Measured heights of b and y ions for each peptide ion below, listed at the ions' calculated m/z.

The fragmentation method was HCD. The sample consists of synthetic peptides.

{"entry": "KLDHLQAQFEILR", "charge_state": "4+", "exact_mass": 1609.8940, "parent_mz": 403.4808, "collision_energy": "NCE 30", "peak_list": [[175.119,0.47,"y1+"],[201.147,0.02,"y3++"],[288.203,0.66,"y2+"],[304.182,0.04,"b5++"],[339.203,0.01,"y5++"],[357.213,0.02,"b3+"],[368.211,0.29,"b6++"],[401.287,1.00,"y3+"],[403.232,0.07,"y6++"],[403.730,0.40,"b7++"],[467.759,0.29,"b8++"],[494.272,0.12,"b4+"],[530.330,0.29,"y4+"],[541.293,0.07,"b9++"],[605.814,0.01,"b10++"],[607.356,0.13,"b5+"],[677.398,0.07,"y5+"],[735.415,0.09,"b6+"],[806.452,0.13,"b7+"],[934.510,0.09,"b8+"]]}

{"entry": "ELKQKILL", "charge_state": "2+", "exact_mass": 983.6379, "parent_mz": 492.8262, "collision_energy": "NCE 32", "peak_list": [[132.102,0.40,"y1+"],[243.134,0.15,"b2+"],[245.186,1.00,"y2+"],[371.763,0.29,"y6++"],[427.279,0.35,"b7++"],[428.305,0.32,"y7++"],[486.365,0.27,"y4+"],[614.424,0.29,"y5+"],[740.466,0.44,"b6+"],[742.519,0.45,"y6+"]]}

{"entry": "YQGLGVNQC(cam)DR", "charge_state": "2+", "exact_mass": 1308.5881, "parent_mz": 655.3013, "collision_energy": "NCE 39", "peak_list": [[175.119,0.46,"y1+"],[290.146,0.07,"y2+"],[292.129,0.42,"b2+"],[349.151,0.37,"b3+"],[450.177,0.09,"y3+"],[578.235,0.11,"y4+"],[692.278,0.40,"y5+"],[791.346,0.13,"y6+"],[848.368,0.74,"y7+"],[961.452,0.16,"y8+"],[1018.473,1.00,"y9+"],[1146.532,0.04,"y10+"]]}

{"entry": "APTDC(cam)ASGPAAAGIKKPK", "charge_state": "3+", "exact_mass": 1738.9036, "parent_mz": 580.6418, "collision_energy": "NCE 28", "peak_list": [[147.113,0.42,"y1+"],[169.097,0.27,"b2+"],[244.166,0.22,"y2+"],[371.253,0.20,"y7++"],[385.172,0.18,"b4+"],[406.771,0.18,"y8++"],[519.327,0.18,"y11++"],[562.843,0.33,"y12++"],[598.362,0.42,"y13++"],[670.461,0.29,"y6+"],[678.377,0.33,"y14++"],[735.890,0.62,"y15++"],[741.498,0.18,"y7+"],[748.880,0.22,"b16++"],[760.293,0.20,"b8+"],[786.414,1.00,"y16++"],[812.535,0.22,"y8+"],[928.383,0.22,"b10+"]]}

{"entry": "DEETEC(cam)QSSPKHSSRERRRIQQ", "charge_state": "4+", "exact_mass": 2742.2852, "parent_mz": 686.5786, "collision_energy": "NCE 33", "peak_list": [[245.077,0.64,"b2+"],[374.119,0.18,"b3+"],[428.765,0.14,"y6++"],[475.167,0.08,"b4+"],[559.984,0.08,"y13+++"],[588.994,0.07,"y14+++"],[618.005,0.25,"y15+++"],[660.691,0.28,"y16+++"],[714.035,0.87,"y17+++"],[757.049,0.80,"y18+++"],[790.732,1.00,"y19+++"],[833.746,0.98,"y20+++"]]}

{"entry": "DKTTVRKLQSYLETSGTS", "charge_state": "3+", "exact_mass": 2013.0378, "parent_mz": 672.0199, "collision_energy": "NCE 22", "peak_list": [[106.050,0.27,"y1+"],[207.098,0.27,"y2+"],[717.409,0.13,"b12++"],[781.930,0.20,"b13++"],[832.454,0.40,"b14++"],[875.970,0.40,"b15++"],[904.481,1.00,"b16++"],[955.005,0.53,"b17++"]]}

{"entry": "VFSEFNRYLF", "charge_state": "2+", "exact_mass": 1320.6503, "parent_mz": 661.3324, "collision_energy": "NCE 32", "peak_list": [[166.086,0.11,"y1+"],[247.144,0.25,"b2+"],[279.170,0.05,"y2+"],[334.176,0.04,"b3+"],[440.719,0.02,"b7++"],[463.219,0.01,"b4+"],[598.335,0.03,"y4+"],[712.378,0.13,"y5+"],[859.446,0.29,"y6+"],[880.431,0.10,"b7+"],[988.489,0.17,"y7+"],[1043.495,0.11,"b8+"],[1075.521,1.00,"y8+"],[1156.579,0.04,"b9+"],[1222.589,0.11,"y9+"]]}

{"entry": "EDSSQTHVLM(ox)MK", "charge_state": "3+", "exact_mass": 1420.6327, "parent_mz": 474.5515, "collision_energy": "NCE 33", "peak_list": [[147.113,0.48,"y1+"],[245.077,0.10,"b2+"],[278.153,0.40,"y2+"],[387.704,0.58,"y6++"],[425.189,0.33,"y3+"],[438.228,0.68,"y7++"],[502.257,0.19,"y8++"],[538.273,0.72,"y4+"],[545.773,1.00,"y9++"],[589.289,0.76,"y10++"],[637.341,0.65,"y5+"],[646.802,0.18,"y11++"],[774.400,0.39,"y6+"],[875.448,0.29,"y7+"],[1003.506,0.02,"y8+"]]}

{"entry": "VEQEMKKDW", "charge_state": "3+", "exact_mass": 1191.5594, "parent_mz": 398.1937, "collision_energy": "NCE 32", "peak_list": [[205.097,0.66,"y1+"],[229.118,0.25,"b2+"],[320.124,0.53,"y2+"],[354.181,0.17,"y5++"],[357.177,0.08,"b3+"],[418.702,0.06,"y6++"],[448.219,1.00,"y3+"],[482.731,0.13,"y7++"],[547.253,0.21,"y8++"],[576.314,0.81,"y4+"],[707.354,0.47,"y5+"],[836.397,0.49,"y6+"]]}

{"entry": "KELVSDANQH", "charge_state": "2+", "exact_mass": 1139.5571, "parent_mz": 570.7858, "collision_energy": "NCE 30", "peak_list": [[156.077,0.88,"y1+"],[258.145,0.18,"b2+"],[284.135,0.10,"y2+"],[371.229,0.24,"b3+"],[398.178,0.15,"y3+"],[469.215,0.26,"y4+"],[470.297,0.28,"b4+"],[557.329,0.09,"b5+"],[671.274,1.00,"y6+"],[770.343,0.52,"y7+"],[857.436,0.11,"b8+"],[883.427,0.66,"y8+"],[985.495,0.24,"b9+"],[1012.469,0.41,"y9+"]]}

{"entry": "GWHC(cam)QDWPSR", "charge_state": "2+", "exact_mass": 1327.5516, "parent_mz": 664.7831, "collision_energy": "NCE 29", "peak_list": [[175.119,0.09,"y1+"],[244.108,0.02,"b2+"],[262.151,0.02,"y2+"],[359.204,0.34,"y3+"],[381.167,0.29,"b3+"],[474.703,0.02,"y7++"],[543.233,1.00,"y8++"],[545.283,0.58,"y4+"],[636.272,0.05,"y9++"],[660.310,0.10,"y5+"],[784.283,0.21,"b6+"],[788.369,0.19,"y6+"],[948.399,0.58,"y7+"],[970.362,0.07,"b7+"],[1085.458,0.17,"y8+"]]}

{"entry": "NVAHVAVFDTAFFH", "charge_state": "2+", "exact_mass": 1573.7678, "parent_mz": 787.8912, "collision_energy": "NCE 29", "peak_list": [[156.077,1.00,"y1+"],[214.119,0.25,"b2+"],[285.156,0.10,"b3+"],[303.145,0.53,"y2+"],[422.215,0.62,"b4+"],[450.214,0.21,"y3+"],[521.283,0.48,"b5+"],[527.769,0.06,"b10++"],[563.288,0.01,"b11++"],[592.320,0.28,"b6+"],[622.298,0.17,"y5+"],[636.822,0.03,"b12++"],[645.817,0.28,"y11++"],[681.336,0.22,"y12++"],[691.389,0.22,"b7+"],[730.870,0.02,"y13++"],[737.325,0.07,"y6+"],[838.457,0.08,"b8+"],[884.394,0.19,"y7+"],[953.484,0.09,"b9+"],[983.462,0.15,"y8+"],[1054.499,0.56,"y9+"],[1125.569,0.15,"b11+"],[1153.568,0.26,"y10+"],[1272.637,0.18,"b12+"],[1290.627,0.12,"y11+"],[1361.664,0.07,"y12+"],[1419.706,0.12,"b13+"]]}

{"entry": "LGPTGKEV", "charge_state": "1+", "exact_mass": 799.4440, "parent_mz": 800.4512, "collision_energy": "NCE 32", "peak_list": [[171.113,0.19,"b2+"],[247.129,0.05,"y2+"],[268.166,0.06,"b3+"],[369.213,0.15,"b4+"],[375.224,0.43,"y3+"],[426.235,0.24,"b5+"],[432.245,0.49,"y4+"],[533.293,0.12,"y5+"],[554.330,0.58,"b6+"],[630.346,1.00,"y6+"],[683.372,0.85,"b7+"],[687.367,0.55,"y7+"]]}